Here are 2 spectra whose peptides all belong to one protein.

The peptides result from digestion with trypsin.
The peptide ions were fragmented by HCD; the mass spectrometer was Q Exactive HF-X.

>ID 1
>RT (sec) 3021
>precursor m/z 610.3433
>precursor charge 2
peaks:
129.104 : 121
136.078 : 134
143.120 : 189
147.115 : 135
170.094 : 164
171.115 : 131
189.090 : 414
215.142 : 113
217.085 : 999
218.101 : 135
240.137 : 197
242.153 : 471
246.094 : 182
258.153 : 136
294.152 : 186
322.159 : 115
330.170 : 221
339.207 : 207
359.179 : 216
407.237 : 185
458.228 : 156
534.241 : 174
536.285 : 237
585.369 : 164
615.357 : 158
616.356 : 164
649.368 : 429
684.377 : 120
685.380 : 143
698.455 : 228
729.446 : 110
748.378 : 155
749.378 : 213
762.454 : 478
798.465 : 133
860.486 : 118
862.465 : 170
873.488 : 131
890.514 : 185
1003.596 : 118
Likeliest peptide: SELQIIELM(+15.99)K
Assignment confidence: 99%
Fragment ions:
129.104	y1-H2O
147.115	y1
189.090	a2
217.085	b2
242.153	internal LQ
294.152	y2
330.170	b3
407.237	y3
458.228	b4
536.285	y4
585.369	y5-CH4SO
649.368	y5
698.455	y6-CH4SO
762.454	y6
873.488	y7-NH3
890.514	y7
1003.596	y8

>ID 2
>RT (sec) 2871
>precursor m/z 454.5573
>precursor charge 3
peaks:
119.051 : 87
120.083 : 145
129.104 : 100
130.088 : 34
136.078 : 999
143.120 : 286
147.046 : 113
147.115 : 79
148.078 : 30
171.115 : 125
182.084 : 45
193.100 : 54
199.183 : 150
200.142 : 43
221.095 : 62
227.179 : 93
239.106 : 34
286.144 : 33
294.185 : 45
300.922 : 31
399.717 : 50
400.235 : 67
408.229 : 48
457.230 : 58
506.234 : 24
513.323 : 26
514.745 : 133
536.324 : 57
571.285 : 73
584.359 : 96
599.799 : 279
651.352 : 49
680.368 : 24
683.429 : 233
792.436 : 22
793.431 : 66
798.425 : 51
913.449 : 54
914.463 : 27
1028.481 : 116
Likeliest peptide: YGLDDFDKNFK
Assignment confidence: 99%
Fragment ions:
120.083	imm(F)
129.104	y1-H2O
130.088	y1-NH3
136.078	imm(Y)
143.120	internal GL-CO
147.115	y1
171.115	internal GL
193.100	a2
221.095	b2
286.144	internal GLD
294.185	y2
399.717	y6^2
408.229	y3
457.230	y7^2
506.234	y8-NH3^2
514.745	y8^2
536.324	y4
571.285	y9^2
599.799	y10^2
651.352	y5
798.425	y6
913.449	y7
1028.481	y8

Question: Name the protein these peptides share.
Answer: Uncharacterized protein (CKN69_13170, A0A2R8A294, Carnobacterium divergens).

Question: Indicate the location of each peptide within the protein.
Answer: SELQIIELMK (6-15), YGLDDFDKNFK (64-74).

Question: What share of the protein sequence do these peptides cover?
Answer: Together they cover 21 out of 103 residues (20%).